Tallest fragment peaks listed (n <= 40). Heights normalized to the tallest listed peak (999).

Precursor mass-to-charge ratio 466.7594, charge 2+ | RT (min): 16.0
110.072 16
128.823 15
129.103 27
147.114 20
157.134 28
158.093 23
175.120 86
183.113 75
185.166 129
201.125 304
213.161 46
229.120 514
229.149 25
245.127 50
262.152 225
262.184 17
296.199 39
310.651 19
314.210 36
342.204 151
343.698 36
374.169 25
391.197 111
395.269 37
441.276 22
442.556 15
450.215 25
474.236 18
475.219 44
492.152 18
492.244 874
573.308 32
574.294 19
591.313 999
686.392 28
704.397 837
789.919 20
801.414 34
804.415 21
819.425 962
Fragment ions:
  591.313 y5
  819.425 y7
  492.244 y4
  704.397 y6
  229.120 b2
  201.125 a2
  262.152 y2
  342.204 b3
  185.166 internal-IV-CO
  391.197 y3
  175.120 y1
  245.127 y2-NH3
  213.161 internal-IV
  475.219 y4-NH3
  343.698 y6-H2O^2
  314.210 a3
  801.414 y7-H2O
  573.308 y5-H2O
  686.392 y6-H2O
  374.169 y3-NH3
  158.093 y1-NH3
  441.276 b4
  474.236 y4-H2O
Matches:
- IDIVTESR | firm
Modified residues: none; Precursor error: +7.3 ppm; Intensity explained: 93%; Bond coverage: 7 of 7; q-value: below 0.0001; Precursor neutral mass: 931.504 Da; Stretches of unproven order: none

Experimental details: Sample details: material: cells; genotype: wild type; treatment: electron donor: ethanol; dose: 20 mM; medium: sulfate basal medium with cobalt and vitamin B12; time: mid-exponential phase. Enzyme: trypsin. Spectra were acquired by HCD fragmentation; the instrument was Orbitrap Exploris 480.